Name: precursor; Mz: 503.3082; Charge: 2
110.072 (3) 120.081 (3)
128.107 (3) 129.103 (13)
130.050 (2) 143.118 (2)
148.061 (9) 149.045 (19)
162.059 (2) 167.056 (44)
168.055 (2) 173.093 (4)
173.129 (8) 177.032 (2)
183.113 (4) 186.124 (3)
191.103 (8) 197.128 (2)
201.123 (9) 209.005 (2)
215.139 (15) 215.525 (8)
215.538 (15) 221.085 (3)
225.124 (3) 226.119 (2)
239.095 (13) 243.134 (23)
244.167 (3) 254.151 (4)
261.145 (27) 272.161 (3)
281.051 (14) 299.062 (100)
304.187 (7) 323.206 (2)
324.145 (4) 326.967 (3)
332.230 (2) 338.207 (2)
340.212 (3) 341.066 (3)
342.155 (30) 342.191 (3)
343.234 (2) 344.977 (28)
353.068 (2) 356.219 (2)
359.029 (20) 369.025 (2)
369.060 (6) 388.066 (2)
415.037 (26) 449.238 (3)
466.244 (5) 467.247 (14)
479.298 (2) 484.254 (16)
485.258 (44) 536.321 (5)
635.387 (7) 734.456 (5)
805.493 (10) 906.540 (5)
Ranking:
1) VTAVVGFGKK [90%]
Molecular formula: C47H80N12O12 | Monoisotopic mass: 1004.6019 Da | Explained intensity: 13% | Organism: Arabidopsis thaliana | Precursor neutral mass: 1004.602 Da | Termini: one end was not made by the enzyme | Order not shown by the fragments: G8-K10
Annotated peaks:
ion	m/z
imm(F)	120.081
y1-H2O	129.103
a2	173.129
b2-H2O	183.113
b2	201.123
a3	244.167
b3-H2O	254.151
b3	272.161
y3	332.230
y4	479.298
y5	536.321
y6	635.387
y7	734.456
y8	805.493
y9	906.540

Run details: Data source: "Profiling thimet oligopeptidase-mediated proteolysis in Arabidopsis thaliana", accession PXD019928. The sample analysed here came from Arabidopsis thaliana. The sample: strain: Col-0; material: leaf (rosette); genotype: wild type; time: 6 weeks; extract: TCA/acetone extract, SCX peptide enrichment. Digestion was done with trypsin. The instrument used was Q Exactive HF-X.